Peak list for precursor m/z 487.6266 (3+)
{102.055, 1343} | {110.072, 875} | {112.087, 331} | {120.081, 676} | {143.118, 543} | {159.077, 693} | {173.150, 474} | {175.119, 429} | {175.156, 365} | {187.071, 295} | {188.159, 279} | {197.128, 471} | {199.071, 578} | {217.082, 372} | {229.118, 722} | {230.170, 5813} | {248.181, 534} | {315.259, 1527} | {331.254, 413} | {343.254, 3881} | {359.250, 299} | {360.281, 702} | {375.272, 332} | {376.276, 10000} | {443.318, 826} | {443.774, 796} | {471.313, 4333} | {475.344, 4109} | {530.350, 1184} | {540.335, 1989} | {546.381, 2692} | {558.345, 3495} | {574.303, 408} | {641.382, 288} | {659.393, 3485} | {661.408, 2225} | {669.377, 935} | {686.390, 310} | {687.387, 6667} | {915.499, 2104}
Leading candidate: (+229.16)-LQSEIDAVK(+229.16) 0.99
Molecular formula: C59[13C]8H115N13[15N]2O20
Theoretical neutral mass: 1459.8652 Da
Error: -4.9 ppm
Share of listed intensity explained: 88%
Bond coverage: 8 of 8
Protein's organism: Danio rerio
Neutral mass: 1459.858 Da
Order not fixed by the main ion series: none
Peak labels: {"y_1 +K(+229.16)": 376.28, "y_2 +V": 475.34, "y_3 +A": 546.38, "y_4 +D": 661.41, "b_1 +(+229.16)-L": 343.25, "b_2 +Q": 471.31, "b_3 +S": 558.35, "b_4 +E": 687.39, "b_6 +ID": 915.50, "y_1-NH3": 359.25, "b_3-H2O": 540.34, "b_4-H2O": 669.38, "a_1": 315.26, "a_2": 443.32, "a_3": 530.35, "a_4": 659.39, "internal DA-CO": 159.08, "internal DA": 187.07, "internal SE-H2O": 199.07, "internal SE": 217.08, "internal ID": 229.12, "imm(E)": 102.06, "cleaved tag": 230.17}

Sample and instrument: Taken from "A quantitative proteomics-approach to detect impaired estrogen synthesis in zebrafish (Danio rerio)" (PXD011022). Sample from Danio rerio. Sample conditions: material: testis; time: 21 days exposure. Enzymatic digestion was performed using trypsin. Spectra from Q Exactive.